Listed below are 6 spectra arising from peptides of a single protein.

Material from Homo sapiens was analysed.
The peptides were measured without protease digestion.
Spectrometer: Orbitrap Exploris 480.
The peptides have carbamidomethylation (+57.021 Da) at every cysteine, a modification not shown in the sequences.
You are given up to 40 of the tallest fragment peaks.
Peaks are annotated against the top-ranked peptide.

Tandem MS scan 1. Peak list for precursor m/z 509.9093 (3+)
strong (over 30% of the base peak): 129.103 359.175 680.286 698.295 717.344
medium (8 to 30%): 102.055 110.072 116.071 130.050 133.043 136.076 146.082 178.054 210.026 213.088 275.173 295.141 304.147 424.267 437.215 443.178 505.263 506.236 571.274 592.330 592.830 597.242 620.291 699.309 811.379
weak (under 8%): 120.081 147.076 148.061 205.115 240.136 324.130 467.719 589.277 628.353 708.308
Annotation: 147.076 (y1) | 275.173 (y2) | 505.263 (y4) | 620.291 (y5) | 717.344 (y6) | 359.175 (y6(2+)) | 324.130 (b3) | 437.215 (b4) | 597.242 (b5) | 698.295 (b6) | 811.379 (b7) | 130.050 (y1-17) | 680.286 (b6-18) | 213.088 (int. PD) | 443.178 (int. PDTE) | 571.274 (int. PDTEK) | 102.055 (imm(E)) | 110.072 (imm(H)) | 133.043 (imm(C(cam)))
Best candidate: HADICTLPDTEKQ
Certainty: firm

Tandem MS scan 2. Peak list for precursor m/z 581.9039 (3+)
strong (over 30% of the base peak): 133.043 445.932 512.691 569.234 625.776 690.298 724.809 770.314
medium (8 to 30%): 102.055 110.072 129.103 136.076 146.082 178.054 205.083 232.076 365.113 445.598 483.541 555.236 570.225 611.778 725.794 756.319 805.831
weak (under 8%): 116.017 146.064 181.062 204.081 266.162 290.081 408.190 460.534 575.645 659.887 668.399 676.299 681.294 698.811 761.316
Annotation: 205.083 (y2) | 365.113 (y3) | 266.162 (b2) | 555.236 (b4) | 512.691 (b8(2+)) | 569.234 (b9(2+)) | 625.776 (b10(2+)) | 690.298 (b11(2+)) | 770.314 (b12(2+)) | 805.831 (b13(2+)) | 681.294 (b11-18(2+)) | 204.081 (int. CA-28) | 232.076 (int. CA) | 290.081 (int. EC) | 102.055 (imm(E)) | 110.072 (imm(H)) | 133.043 (imm(C(cam)))
Best candidate: HKECCHGDLLECAD
Certainty: firm

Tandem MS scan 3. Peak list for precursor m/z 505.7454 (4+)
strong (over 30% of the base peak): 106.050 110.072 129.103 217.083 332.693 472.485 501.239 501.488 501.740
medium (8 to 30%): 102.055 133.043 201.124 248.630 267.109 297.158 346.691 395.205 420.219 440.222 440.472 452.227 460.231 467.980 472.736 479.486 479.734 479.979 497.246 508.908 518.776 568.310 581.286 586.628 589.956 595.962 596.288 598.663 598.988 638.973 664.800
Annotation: 106.050 (y1) | 664.800 (y11(2+)) | 508.908 (y13(3+)) | 267.109 (b2) | 395.205 (b3) | 248.630 (b4(2+)) | 297.158 (b5(2+)) | 346.691 (b6(2+)) | 518.776 (b9(2+)) | 568.310 (b10(2+)) | 595.962 (b15(3+)) | 638.973 (b16(3+)) | 217.083 (y2-18) | 501.239 (prec-18(4+)) | 501.488 (prec-17(4+)) | 201.124 (int. VT) | 102.055 (imm(E)) | 110.072 (imm(H)) | 133.043 (imm(C(cam))) | 501.740 (prec-17(4+) isotope)
Best candidate: HEKTPVSEKVTKCCTES
Certainty: firm

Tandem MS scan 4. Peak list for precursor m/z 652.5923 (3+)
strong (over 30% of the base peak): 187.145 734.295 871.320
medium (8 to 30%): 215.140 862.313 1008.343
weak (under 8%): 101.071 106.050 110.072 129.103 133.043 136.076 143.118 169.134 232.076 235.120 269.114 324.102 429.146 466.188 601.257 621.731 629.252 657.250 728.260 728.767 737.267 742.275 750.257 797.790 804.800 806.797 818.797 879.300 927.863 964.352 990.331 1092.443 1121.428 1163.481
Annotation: 106.050 (y1) | 269.114 (y2) | 429.146 (y3) | 734.295 (y6) | 964.352 (y8) | 1092.443 (y9) | 1163.481 (y10) | 742.275 (y12(2+)) | 806.797 (y13(2+)) | 871.320 (y14(2+)) | 927.863 (y15(2+)) | 215.140 (b2) | 797.790 (y13-18(2+)) | 862.313 (y14-18(2+)) | 187.145 (a2) | 232.076 (int. CA) | 235.120 (int. PH) | 324.102 (int. CY) | 466.188 (int. PHAC) | 629.252 (int. PHACY) | 110.072 (imm(H)) | 133.043 (imm(C(cam))) | 136.076 (imm(Y))
Best candidate: TLEECCAKDDPHACYS
Certainty: firm

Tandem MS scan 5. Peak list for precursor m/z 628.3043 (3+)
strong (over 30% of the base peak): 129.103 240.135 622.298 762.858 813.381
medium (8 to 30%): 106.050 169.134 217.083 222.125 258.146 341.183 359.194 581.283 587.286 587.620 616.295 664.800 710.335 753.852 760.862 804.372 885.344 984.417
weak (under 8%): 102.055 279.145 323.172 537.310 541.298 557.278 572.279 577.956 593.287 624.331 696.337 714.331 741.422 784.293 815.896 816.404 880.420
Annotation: 106.050 (y1) | 784.293 (y6) | 885.344 (y7) | 984.417 (y8) | 664.800 (y11(2+)) | 714.331 (y12(2+)) | 762.858 (y13(2+)) | 813.381 (y14(2+)) | 258.146 (b2) | 359.194 (b3) | 217.083 (y2-18) | 753.852 (y13-18(2+)) | 804.372 (y14-18(2+)) | 240.135 (b2-18) | 341.183 (b3-18) | 537.310 (b5-18) | 541.298 (b10-18(2+)) | 815.896 (b14-18(2+)) | 880.420 (b15-18(2+)) | 102.055 (a1) | 622.298 (prec-18(3+)) | 816.404 (b14-18(2+) isotope)
Best candidate: EKTPVSEKVTKCCTES
Certainty: firm

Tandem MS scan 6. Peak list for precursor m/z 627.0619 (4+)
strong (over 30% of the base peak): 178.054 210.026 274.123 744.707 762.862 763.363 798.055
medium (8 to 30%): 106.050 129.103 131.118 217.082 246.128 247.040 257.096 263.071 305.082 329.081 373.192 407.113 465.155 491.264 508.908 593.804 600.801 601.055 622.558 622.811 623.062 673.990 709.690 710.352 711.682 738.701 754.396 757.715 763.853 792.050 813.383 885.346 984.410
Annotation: 106.050 (y1) | 885.346 (y7) | 984.410 (y8) | 762.862 (y13(2+)) | 508.908 (y13(3+)) | 813.383 (y14(2+)) | 673.990 (y17(3+)) | 711.682 (y18(3+)) | 744.707 (y19(3+)) | 798.055 (y20(3+)) | 274.123 (b2) | 373.192 (b3) | 491.264 (b8(2+)) | 757.715 (b19(3+)) | 217.082 (y2-18) | 246.128 (a2) | 622.558 (prec-18(4+)) | 622.811 (prec-18(4+) isotope) | 623.062 (prec-18(4+) 2nd isotope) | 763.363 (y13(2+) isotope)
Best candidate: LCVLHEKTPVSEKVTKCCTES
Certainty: firm

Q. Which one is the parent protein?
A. Albumin (ALB, P02769, Bos taurus).

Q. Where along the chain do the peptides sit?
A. HKECCHGDLLECAD (265-278), TLEECCAKDDPHACYS (379-394), LCVLHEKTPVSEKVTKCCTES (483-503), HEKTPVSEKVTKCCTES (487-503), EKTPVSEKVTKCCTES (488-503), HADICTLPDTEKQ (533-545).

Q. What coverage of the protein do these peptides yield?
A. 64 of 607 amino acid residues (11%).